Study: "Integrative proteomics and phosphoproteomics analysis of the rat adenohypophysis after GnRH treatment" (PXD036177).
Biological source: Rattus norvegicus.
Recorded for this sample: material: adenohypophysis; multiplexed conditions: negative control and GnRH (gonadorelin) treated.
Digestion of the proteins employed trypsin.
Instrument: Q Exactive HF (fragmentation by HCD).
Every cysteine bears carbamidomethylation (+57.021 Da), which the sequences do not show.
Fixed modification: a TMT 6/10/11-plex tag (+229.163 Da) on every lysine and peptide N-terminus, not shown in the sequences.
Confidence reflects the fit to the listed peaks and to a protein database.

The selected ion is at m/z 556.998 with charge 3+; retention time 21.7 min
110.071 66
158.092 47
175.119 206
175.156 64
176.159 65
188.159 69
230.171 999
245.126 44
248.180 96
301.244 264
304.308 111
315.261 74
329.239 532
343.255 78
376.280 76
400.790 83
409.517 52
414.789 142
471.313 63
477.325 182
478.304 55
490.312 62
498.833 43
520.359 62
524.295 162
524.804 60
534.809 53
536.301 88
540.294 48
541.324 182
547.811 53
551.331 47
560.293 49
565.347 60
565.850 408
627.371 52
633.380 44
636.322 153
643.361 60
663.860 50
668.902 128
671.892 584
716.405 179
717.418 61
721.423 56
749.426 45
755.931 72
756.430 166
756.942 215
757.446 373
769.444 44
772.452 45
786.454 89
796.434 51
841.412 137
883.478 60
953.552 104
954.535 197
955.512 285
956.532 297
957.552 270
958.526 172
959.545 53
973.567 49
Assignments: y1 +R (175.12), y9 (841.41), y11++ +QK (663.86), b1 +L (343.26), b2 +Q (471.31), b3++ +K (414.79), b5++ +PA (498.83), b8++ +DPG (633.38), b9++ +A (668.90), y1-NH3 (158.09), y2-NH3 (245.13), y6-H2O (540.29), a1 (315.26), intact tag (230.17)
Call: LQKPADPGAASR - fairly confident
Theoretical neutral mass: 1667.9724 Da | Share of listed intensity explained: 24% | Bond coverage: 7 of 11 | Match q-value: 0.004 | Observed mass: 1667.972 Da